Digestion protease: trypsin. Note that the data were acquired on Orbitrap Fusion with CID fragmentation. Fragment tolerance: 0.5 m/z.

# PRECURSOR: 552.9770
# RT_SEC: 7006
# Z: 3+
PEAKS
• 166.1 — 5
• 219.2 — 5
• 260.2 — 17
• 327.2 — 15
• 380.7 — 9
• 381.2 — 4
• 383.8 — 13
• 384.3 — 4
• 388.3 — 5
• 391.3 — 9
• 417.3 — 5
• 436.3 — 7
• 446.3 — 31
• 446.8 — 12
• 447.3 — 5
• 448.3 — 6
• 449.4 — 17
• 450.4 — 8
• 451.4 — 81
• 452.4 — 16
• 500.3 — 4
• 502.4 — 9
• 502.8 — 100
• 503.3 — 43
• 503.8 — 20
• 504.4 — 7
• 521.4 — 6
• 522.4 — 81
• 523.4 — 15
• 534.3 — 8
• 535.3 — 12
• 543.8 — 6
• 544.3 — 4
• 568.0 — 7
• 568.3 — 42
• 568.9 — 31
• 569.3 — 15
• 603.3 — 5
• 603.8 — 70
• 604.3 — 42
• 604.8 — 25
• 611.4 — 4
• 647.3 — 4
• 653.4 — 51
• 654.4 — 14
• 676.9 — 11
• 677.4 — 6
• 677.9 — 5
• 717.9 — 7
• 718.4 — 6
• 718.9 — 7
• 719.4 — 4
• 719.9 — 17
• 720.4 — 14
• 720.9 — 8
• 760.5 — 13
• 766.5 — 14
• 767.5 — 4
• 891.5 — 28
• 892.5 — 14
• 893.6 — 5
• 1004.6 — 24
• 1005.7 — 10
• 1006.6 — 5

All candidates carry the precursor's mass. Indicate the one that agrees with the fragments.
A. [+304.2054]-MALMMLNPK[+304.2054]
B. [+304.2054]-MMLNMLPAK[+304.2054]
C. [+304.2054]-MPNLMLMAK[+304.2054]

It's C: [+304.2054]-MPNLMLMAK[+304.2054].

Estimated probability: 0.90
Identified fragments:
y3++	327.2
b4++	380.7
y4++	383.8
b1	436.3
b5++	446.3
y5++	449.4
y1	451.4
y1 isotope	452.4
b6++	502.8
y2	522.4
y2 isotope	523.4
b7++	568.3
b8++	603.8
y8++	611.4
b3	647.3
y3	653.4
y3 isotope	654.4
b4	760.5
y4	766.5
y4 isotope	767.5
b5	891.5
b5 isotope	892.5
b6	1004.6
b6 isotope	1005.7